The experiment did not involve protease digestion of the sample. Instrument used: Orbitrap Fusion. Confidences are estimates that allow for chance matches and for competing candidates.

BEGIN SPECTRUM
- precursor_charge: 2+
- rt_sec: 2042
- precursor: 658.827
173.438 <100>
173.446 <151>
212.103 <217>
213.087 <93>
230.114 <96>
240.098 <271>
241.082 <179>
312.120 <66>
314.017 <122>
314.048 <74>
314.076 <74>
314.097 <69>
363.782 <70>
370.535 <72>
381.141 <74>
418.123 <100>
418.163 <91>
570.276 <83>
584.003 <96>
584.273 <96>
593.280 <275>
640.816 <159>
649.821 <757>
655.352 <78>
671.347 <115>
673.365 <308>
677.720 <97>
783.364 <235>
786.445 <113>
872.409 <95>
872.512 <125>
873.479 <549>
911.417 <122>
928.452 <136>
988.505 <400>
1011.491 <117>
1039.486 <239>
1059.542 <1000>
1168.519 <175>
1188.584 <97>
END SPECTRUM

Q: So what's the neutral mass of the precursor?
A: Neutral mass = 2 × (m/z − 1.00728) = 1315.639 Da.

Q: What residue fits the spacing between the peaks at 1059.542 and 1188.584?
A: For a gap of 129.042, the match is glutamate (E), with residue mass 129.043.

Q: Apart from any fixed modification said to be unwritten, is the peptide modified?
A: None.

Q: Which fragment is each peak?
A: 673.37 y5 | 786.45 y6 | 873.48 y7 | 988.51 y8 | 1059.54 y9 | 1188.58 y10 | 928.45 b8 | 593.28 b10^2 | 655.35 y5-18 | 240.10 b2-18 | 241.08 b2-17 | 312.12 b3-17 | 783.36 b7-17 | 911.42 b8-17 | 1039.49 b9-17 | 1168.52 b10-17 | 584.27 b10-18^2 | 230.11 a2 | 649.82 p-18^2

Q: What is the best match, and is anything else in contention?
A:
  QEADSIRQQEL: very strong, 99%